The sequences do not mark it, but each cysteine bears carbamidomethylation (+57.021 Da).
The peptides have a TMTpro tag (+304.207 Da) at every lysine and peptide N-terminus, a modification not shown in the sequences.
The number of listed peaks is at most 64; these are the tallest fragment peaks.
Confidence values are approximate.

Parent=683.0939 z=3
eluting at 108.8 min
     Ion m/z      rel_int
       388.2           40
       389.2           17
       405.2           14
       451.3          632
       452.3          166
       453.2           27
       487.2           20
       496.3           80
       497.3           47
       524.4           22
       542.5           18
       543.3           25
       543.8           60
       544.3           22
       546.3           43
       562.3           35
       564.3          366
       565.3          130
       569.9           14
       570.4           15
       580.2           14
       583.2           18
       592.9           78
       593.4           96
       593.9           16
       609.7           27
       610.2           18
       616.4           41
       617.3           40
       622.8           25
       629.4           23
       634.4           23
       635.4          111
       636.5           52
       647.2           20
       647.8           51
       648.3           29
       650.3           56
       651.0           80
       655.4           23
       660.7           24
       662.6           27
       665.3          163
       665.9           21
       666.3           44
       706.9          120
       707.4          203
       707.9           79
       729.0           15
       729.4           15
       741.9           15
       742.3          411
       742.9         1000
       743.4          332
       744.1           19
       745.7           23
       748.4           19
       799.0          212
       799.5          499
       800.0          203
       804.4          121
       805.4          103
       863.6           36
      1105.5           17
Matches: {"DISAIPALVDLALK": "fairly confident, 90%"}
Mods: only the fixed ones | Chemical formula: C82[13C]14H165N17[15N]4O26 | Monoisotopic mass: 2046.2586 Da | Intensity explained: 54% | Precursor neutral mass: 2046.260 Da
Matched peaks:
451.3,y1
452.3,y1 isotope
543.3,b8++
546.3,y2-H2O
564.3,y2
565.3,y2 isotope
592.9,b9++
635.4,y3
636.5,y3 isotope
707.4,b11++
742.9,b12++
799.5,b13++
804.4,b5
863.6,y5

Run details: Sample source (organism): Streptomyces formicae. Conditions of this sample: material: whole-cell biomass; medium: SFM agar; time: 5 days growth. Proteins were proteolysed with trypsin. Instrument used: Orbitrap Eclipse. Fragmentation used: CID. Fragments were measured at unit resolution, so match them within 0.5 m/z.